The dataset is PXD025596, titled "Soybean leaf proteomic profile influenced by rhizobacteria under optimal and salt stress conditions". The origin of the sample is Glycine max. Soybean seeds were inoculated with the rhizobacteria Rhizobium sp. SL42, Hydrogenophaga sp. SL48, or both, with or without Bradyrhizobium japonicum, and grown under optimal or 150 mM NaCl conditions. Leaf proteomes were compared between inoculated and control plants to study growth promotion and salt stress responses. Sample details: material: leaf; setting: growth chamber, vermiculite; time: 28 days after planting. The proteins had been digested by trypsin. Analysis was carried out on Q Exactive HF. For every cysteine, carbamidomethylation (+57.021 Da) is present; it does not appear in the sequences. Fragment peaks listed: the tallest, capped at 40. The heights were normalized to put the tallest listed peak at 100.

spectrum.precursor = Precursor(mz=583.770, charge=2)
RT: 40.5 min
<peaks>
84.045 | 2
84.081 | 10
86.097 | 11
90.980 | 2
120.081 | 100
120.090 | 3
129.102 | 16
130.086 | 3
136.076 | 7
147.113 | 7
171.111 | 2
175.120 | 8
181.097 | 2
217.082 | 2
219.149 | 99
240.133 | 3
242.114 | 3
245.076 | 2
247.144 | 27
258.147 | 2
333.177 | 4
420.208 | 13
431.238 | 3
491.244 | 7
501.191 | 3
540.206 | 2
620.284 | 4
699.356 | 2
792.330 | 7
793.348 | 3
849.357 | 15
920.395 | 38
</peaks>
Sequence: FVAGGDEASGEK
Reliability: confident, 99%
Next best: none found
PTMs: none | Calculated monoisotopic mass: 1165.5251 Da | Bond coverage: 8 of 11 | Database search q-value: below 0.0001 | Observed mass: 1165.525 Da | Stretches of unproven order: F1-V2, G5-D6, G10-E11
Fragment matches:
84.045 Imm-E-H2O
84.081 Imm-K-NH3
120.081 Imm-F
129.102 y1-H2O
130.086 y1-NH3
147.113 y1
171.111 internal VA
217.082 internal DE-CO
219.149 a2
245.076 internal DE
247.144 b2
258.147 y2-H2O
333.177 y3
420.208 y4
491.244 y5
620.284 y6
792.330 y8
849.357 y9
920.395 y10